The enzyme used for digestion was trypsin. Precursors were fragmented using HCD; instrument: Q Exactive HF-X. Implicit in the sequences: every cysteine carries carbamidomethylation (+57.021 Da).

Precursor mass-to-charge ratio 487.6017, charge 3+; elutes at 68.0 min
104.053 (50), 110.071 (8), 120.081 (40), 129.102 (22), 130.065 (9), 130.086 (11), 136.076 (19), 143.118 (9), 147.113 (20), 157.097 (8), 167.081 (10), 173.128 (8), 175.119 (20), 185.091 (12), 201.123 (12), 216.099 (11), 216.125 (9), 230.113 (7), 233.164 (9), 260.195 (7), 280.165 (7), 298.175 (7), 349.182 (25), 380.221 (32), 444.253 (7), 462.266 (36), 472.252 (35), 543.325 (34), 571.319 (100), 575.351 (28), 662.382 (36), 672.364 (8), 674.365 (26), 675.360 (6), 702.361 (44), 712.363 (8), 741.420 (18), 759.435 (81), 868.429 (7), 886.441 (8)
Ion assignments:
175.119  y1 +R
349.182  y3 +SS
462.266  y4 +L
575.351  y5 +L
662.382  y6 +S
759.435  y7 +P
380.221  y7++
472.252  b4
571.319  b5 +V
702.361  b6 +M
886.441  b8 +PS
444.253  y4-H2O
741.420  y7-H2O
868.429  b8-H2O
543.325  a5
674.365  a6
157.097  PS-CO internal
167.081  PS-H2O internal
173.128  SL-CO internal
185.091  PS internal
201.123  SL internal
280.165  PSL-H2O internal
298.175  PSL internal
104.053  immonium M
Match: RDSLVMPSLLSSR
Confidence: confident, 99%
Modifications: none | Formula: C61H109N19O20S | Calculated mass: 1459.7817 Da | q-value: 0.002 | Observed mass: 1459.783 Da